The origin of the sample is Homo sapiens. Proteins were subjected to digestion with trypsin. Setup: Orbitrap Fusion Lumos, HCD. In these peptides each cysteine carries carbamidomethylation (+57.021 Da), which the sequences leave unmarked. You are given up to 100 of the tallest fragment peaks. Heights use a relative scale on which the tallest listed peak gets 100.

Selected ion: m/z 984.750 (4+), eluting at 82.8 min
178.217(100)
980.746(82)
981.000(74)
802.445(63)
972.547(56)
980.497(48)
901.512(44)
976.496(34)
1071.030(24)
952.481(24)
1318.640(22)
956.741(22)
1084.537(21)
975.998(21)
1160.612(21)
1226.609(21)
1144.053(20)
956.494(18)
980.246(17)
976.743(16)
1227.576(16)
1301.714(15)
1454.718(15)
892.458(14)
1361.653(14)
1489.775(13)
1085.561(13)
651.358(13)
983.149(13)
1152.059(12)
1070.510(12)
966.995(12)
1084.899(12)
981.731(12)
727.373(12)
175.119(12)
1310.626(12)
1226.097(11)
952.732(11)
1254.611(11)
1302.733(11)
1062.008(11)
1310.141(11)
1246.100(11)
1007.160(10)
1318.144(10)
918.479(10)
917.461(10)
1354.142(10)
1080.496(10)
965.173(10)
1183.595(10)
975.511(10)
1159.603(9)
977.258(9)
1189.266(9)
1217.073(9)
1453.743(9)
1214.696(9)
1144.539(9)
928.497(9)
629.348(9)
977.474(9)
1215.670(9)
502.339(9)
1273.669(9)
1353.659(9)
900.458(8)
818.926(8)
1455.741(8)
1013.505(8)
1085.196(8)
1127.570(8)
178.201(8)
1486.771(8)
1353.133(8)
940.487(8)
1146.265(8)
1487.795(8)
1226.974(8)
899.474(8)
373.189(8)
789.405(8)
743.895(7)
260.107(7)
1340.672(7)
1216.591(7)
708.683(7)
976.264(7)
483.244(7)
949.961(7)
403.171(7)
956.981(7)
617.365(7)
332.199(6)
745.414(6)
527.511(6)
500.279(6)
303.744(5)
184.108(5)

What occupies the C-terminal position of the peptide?
The residue is arginine (R).

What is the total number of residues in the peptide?
Residues: 34.

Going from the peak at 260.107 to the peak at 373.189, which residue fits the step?
Subtraction gives 113.082, which matches the residue mass of leucine or isoleucine (L/I) (113.084).

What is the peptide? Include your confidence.
QMLQGKPLADTMRPDTLQDYFGQSK(gg)AVGQDTLLR
Confidence: 99%

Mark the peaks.
y1 at 175.119 | y4 at 502.339 | y5 at 617.365 | y6 at 745.414 | y7 at 802.445 | y8 at 901.512 | y9 at 972.547 | y10 at 1214.696 | y11 at 1301.714 | y11^2+ at 651.358 | y13 at 1486.771 | y13^2+ at 743.895 | y16^2+ at 956.494 | y19^2+ at 1127.570 | y33^4+ at 952.732 | b2 at 260.107 | b3 at 373.189 | b11 at 1183.595 | b16^2+ at 892.458 | b19^2+ at 1070.510 | b20^2+ at 1152.059 | b23^2+ at 1318.144 | b24^2+ at 1361.653 | b33^3+ at 1254.611 | b4-H2O at 483.244 | b13-NH3 at 1453.743 | b13-NH3^2+ at 727.373 | b17-NH3^2+ at 940.487 | b19-NH3^2+ at 1062.008 | b21-H2O^2+ at 1216.591 | b21-NH3^2+ at 1217.073 | b24-NH3^2+ at 1353.133 | prec-H2O^4+ at 980.246 | prec-NH3^4+ at 980.497 | internal SK(gg)AV at 500.279 | prec-NH3^4+ M+1 at 980.746 | prec-NH3^4+ M+2 at 981.000 | b23^2+ M+1 at 1318.640